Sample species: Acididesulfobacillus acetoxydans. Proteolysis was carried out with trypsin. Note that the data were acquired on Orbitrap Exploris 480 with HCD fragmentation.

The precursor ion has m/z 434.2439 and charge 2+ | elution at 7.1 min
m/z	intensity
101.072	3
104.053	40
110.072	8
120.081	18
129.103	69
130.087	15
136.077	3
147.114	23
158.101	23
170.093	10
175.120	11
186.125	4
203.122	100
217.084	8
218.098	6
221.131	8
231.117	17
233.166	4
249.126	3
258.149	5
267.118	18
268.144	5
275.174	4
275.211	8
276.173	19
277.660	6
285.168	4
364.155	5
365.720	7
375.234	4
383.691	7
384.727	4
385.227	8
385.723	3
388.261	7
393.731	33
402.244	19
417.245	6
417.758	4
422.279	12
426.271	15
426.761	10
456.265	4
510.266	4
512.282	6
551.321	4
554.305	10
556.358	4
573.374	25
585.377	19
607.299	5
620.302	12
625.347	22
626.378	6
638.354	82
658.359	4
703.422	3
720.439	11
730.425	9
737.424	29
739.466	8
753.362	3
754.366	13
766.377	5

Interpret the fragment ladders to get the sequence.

Precursor: m/z 434.2439; charge: 2+; neutral mass: 866.473 Da.

Series: y; read from: C-terminus; start: water plus a proton (19.018):
y1 147.114: +128.096 = K
y2 275.174: +128.060 = Q
y3 388.261: +113.087 = L/I
y5 573.374: +185.113 = possibly G + K (order not shown)
y6 720.439: +147.065 = F
Whole peptide (MH+) minus the last y ion: 147.04 = M(+15.99)

From these steps alone: M(ox)F{185.113}LQK. L stands for leucine or isoleucine, which have the same mass.

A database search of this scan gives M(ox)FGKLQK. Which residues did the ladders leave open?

185.113 Da is GK, whose residues add up to 185.116.
Total: 866.468 Da calculated, 866.473 Da from the precursor.

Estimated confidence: 0.99
Peak labels: {"Q immonium": 101.072, "M immonium": 104.053, "F immonium": 120.081, "y1-H2O": 129.103, "y1-NH3": 130.087, "y1": 147.114, "y2-NH3": 258.149, "a2": 267.118, "y2": 275.174, "y3": 388.261, "parent-CH4SO^2": 402.244, "y5-NH3": 556.358, "y5": 573.374, "y6-NH3": 703.422, "y6": 720.439}